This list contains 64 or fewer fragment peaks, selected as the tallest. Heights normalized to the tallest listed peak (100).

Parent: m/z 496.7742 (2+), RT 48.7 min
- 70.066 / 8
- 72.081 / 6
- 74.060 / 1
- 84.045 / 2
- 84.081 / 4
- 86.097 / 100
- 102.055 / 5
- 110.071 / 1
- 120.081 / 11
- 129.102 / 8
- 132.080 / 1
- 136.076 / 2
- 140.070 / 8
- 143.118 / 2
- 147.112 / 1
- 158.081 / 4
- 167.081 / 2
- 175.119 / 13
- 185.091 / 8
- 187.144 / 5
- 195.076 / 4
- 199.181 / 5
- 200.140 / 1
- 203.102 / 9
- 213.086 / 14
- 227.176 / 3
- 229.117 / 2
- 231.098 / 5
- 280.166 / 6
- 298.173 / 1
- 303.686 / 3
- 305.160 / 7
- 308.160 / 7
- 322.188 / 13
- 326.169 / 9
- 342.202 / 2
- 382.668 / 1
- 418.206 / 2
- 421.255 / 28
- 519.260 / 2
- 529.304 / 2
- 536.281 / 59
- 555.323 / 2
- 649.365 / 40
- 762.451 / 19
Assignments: immonium V (72.081), immonium T (74.060), immonium E-H2O (84.045), immonium L/I (86.097), a1 (102.055), immonium F (120.081), y1 (175.119), int(LL-CO) (199.181), a2 (203.102), b2-H2O (213.086), int(LL) (227.176), int(LD) (229.117), b2 (231.098), y2-NH3 (305.160), y2 (322.188), b3-H2O (326.169), int(LLD) (342.202), y3 (421.255), y4-NH3 (519.260), y4 (536.281), y5 (649.365), y6 (762.451)
Candidate peptides:
- ETLLDVFR (high, 99%)
PTMs: none
Mass error: +0.0 ppm

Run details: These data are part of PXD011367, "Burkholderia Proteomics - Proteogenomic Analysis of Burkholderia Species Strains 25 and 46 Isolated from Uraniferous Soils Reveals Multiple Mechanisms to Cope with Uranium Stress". The biological material was derived from Burkholderia sp. H5.7(2011). Recorded for this sample: strain: SRS-46; genome: SAMN08567954; material: cells; treatment: uranyl nitrate; dose: 1000 µM uranium; time: 1 day; medium: 4 M medium with 0.04% yeast extract. Protein cleavage by trypsin. Acquisition instrument: Q Exactive.